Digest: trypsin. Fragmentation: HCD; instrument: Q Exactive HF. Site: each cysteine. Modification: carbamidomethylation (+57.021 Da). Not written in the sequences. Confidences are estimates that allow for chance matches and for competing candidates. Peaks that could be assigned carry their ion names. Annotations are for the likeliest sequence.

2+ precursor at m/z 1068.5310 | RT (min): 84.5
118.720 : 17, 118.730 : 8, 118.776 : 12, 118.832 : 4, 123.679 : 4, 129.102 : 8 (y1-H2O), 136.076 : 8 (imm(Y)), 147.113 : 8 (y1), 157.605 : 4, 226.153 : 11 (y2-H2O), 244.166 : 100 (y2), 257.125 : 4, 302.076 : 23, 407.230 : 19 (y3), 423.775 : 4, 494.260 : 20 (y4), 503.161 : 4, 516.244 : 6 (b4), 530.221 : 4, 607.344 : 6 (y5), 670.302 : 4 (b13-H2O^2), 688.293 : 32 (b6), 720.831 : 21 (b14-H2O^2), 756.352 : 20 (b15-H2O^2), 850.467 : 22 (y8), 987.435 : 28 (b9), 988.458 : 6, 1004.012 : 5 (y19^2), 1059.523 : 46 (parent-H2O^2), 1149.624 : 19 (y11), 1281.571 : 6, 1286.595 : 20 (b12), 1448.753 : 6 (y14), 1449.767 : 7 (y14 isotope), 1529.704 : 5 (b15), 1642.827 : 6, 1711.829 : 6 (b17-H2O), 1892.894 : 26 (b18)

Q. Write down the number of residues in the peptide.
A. It contains 20 residues.

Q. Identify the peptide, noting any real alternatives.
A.
- ERTEGDALDLADATALSYPK - 99%

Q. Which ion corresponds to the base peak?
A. Ion y2 is the peak at m/z 244.166: the last 2 residues (PK), charge 1+.